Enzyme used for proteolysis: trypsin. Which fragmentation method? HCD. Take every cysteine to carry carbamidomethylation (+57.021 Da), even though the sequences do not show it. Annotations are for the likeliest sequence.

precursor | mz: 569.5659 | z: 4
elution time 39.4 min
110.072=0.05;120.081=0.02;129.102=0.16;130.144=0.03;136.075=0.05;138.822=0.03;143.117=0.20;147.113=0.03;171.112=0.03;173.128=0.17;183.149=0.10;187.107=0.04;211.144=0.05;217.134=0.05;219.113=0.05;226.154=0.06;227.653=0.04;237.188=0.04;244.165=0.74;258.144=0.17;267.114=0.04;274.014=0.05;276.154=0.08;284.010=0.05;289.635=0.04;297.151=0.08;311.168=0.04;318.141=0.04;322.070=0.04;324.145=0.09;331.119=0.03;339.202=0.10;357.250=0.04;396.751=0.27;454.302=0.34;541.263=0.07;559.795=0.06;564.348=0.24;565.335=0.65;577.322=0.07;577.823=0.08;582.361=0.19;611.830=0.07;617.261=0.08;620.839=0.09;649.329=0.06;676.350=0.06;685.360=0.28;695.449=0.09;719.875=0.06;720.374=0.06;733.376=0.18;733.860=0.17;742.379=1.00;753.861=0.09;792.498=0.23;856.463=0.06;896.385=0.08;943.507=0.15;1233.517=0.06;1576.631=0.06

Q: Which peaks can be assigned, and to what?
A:
- 110.072: immonium H
- 129.102: y1-H2O
- 136.075: immonium Y
- 143.117: a2
- 147.113: y1
- 171.112: b2
- 183.149: internal PI-CO
- 211.144: internal PI
- 226.154: y2-H2O
- 227.653: y4 2+
- 244.165: y2
- 258.144: b3
- 311.168: b4-H2O
- 339.202: internal PLQ
- 357.250: y3
- 396.751: y7 2+
- 454.302: y4
- 541.263: internal PISEN
- 565.335: y5-NH3
- 577.322: b11 2+
- 577.823: b11 2+ isotope
- 582.361: y5
- 611.830: b12-H2O 2+
- 620.839: b12 2+
- 676.350: b13-H2O 2+
- 685.360: b13 2+
- 695.449: y6
- 733.376: b14-H2O 2+
- 733.860: b14-NH3 2+
- 742.379: b14 2+
- 792.498: y7
- 856.463: b8
- 943.507: b9

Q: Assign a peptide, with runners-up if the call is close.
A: {"GISAKVYHSPISENPLQPLPK": "almost certain, 99%"}

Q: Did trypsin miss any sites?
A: 1, C-terminal to K5.

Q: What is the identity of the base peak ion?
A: The identity of the m/z 742.379 peak is b14 2+: the first 14 residues (GISAKVYHSPISEN), charge 2+.

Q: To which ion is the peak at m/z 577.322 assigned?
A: For m/z 577.322, the assignment is b11 2+: the first 11 residues (GISAKVYHSPI), charge 2+.